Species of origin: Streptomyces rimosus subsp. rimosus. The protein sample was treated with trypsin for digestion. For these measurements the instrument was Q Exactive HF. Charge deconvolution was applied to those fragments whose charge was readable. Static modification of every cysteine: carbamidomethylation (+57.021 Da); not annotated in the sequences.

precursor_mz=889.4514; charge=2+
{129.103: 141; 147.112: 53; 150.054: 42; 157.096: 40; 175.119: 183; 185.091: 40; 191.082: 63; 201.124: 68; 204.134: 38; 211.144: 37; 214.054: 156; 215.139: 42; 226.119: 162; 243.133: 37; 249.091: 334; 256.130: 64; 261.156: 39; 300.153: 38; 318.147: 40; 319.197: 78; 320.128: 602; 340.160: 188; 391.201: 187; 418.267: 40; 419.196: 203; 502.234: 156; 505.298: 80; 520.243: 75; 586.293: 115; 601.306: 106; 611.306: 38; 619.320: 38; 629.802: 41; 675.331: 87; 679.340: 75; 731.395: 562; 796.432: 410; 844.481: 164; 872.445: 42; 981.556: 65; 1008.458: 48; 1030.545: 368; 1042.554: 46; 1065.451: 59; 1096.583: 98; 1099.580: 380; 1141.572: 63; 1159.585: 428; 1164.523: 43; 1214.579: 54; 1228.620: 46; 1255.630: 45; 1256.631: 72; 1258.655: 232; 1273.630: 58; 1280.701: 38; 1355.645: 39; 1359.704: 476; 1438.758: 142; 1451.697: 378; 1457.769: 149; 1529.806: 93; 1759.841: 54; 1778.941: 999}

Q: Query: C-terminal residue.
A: The residue is lysine (K).

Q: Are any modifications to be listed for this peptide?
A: Yes. Mods: oxidation on M2.

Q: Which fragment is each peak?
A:
147.112	y1+
319.197	y3+
418.267	y4+
505.298	y5+
731.395	y7+
844.481	y8+
1030.545	y10+
1159.585	y11+
1258.655	y12+
1359.704	y13+
1529.806	y15+
249.091	b2+
320.128	b3+
419.196	b4+
520.243	b5+
129.103	y1-H2O+
201.124	y2-NH3+
1141.572	y11-H2O+
185.091	b2-CH4SO+
256.130	b3-CH4SO+
502.234	b5-H2O+
601.306	b6-H2O+
391.201	a4+
211.144	int(LP)
215.139	int(EL-CO)
243.133	int(EL)
300.153	int(GEL)
318.147	int(M(+15.99)AV)

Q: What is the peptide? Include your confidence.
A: TM(+15.99)AVTVEGELPESVTAK
Reliability: very high, 99%